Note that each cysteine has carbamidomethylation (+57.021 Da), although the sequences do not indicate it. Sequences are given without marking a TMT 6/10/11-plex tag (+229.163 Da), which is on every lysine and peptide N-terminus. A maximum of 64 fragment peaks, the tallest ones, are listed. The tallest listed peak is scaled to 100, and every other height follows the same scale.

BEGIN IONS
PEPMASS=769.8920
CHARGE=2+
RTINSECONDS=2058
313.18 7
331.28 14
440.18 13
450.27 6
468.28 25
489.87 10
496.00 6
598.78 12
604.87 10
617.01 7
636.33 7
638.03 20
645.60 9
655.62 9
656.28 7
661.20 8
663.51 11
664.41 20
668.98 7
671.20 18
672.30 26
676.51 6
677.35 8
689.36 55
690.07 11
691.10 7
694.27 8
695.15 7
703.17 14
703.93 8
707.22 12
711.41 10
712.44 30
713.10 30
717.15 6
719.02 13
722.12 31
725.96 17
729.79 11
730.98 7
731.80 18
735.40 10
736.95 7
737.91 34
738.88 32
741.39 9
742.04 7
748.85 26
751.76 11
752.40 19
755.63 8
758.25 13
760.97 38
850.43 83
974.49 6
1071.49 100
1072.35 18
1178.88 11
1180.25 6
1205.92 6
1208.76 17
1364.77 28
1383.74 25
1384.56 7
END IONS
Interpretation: THPVADQAEADR 99%
Modifications: only the fixed ones | Formula: C61[13C]4H104N19[15N]O23 | Precursor mass error: +0.4 ppm | Intensity explained: 43% | Bond coverage: 8 of 11 | Neutral mass: 1537.769 Da
Fragment annotation:
- y10, 1071.49
- b6, 850.43
- y6, 689.36
- parent-H2O²⁺, 760.97
- b11, 1364.77
- y6-NH3, 672.30
- b2, 468.28
- b4, 664.41
- y10 13C, 1072.35
- b1, 331.28
- a2, 440.18
- b7²⁺, 489.87
- y11²⁺, 604.87
- b5, 735.40
- a4, 636.33
- b2-H2O, 450.27
- y9, 974.49

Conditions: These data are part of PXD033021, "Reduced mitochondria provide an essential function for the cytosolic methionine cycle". The sample comes from Paratrimastix pyriformis. Enzymatic digestion was performed using trypsin. Fragmentation was carried out by CID, with Orbitrap Fusion as the instrument. Expect fragment mass errors of up to 0.5 m/z.